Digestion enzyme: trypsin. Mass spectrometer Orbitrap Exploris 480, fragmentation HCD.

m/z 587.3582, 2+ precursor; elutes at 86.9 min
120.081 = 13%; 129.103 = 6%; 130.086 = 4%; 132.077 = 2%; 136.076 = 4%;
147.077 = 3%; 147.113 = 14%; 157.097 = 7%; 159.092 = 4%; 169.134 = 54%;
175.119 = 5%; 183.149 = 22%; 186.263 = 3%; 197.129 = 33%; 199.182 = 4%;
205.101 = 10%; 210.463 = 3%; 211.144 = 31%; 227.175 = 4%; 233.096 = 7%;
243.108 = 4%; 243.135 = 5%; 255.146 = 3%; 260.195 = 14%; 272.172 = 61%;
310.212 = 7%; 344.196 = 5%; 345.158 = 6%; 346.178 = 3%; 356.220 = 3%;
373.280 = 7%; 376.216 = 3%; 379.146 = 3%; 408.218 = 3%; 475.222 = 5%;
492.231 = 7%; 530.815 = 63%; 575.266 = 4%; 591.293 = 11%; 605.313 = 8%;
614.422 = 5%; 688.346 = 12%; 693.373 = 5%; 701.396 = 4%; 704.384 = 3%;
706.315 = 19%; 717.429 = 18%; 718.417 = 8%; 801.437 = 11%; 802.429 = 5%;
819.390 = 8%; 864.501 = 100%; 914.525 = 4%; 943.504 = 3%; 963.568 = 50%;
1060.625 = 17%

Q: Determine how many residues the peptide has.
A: The peptide is 10 residues long.

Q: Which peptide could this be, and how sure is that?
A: LPVFCQLILK
Match confidence: 0.99

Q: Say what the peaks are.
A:
imm(F)	120.081
y(1)-H2O	129.103
y(1)-NH3	130.086
y(1)	147.113
PV-CO internal	169.134
a(2)	183.149
PV internal	197.129
LI-CO internal	199.182
b(2)	211.144
LI internal	227.175
y(2)	260.195
b(3)	310.212
PVF internal	344.196
CQL internal	345.158
y(3)	373.280
FCQ internal	379.146
FCQL internal	492.231
y(9)^2	530.815
PVFCQ internal	575.266
y(5)	614.422
b(6)	688.346
y(6)	717.429
b(7)	801.437
y(7)	864.501
b(8)	914.525
y(8)	963.568
y(9)	1060.625

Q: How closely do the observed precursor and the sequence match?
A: The calculated m/z comes out at 587.3568, for an error of +2.3 ppm.